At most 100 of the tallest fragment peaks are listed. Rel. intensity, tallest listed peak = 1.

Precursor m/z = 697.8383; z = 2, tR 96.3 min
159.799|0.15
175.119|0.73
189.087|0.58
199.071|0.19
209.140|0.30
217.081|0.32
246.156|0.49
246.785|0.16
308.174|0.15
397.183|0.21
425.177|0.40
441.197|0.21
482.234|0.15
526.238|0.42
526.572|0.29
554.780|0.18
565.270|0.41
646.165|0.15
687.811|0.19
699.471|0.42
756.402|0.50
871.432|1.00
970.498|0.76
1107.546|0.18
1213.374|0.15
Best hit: DTAHVDFSSFLR (confidence 0.99)
PTMs: none
Calculated mass: 1393.6626 Da
Intensity explained: 56%
Protein's organism: Cupriavidus metallidurans
Neutral mass: 1393.662 Da
Peak labels: {"175.12": "y(1)", "756.40": "y(6)", "871.43": "y(7)", "970.50": "y(8)", "1107.55": "y(9)", "217.08": "b(2)", "425.18": "b(4)", "199.07": "b(2)-H2O", "189.09": "a(2)", "397.18": "a(4)"}

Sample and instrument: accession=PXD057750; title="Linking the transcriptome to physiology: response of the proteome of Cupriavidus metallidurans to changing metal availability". Material from Cupriavidus metallidurans CH34 was analysed. Experimental condition: medium: Tris-buffered mineral salt medium with sodium gluconate. Digestion enzyme: trypsin. The fragmentation method was HCD, and the measurements were made on Orbitrap Exploris 480.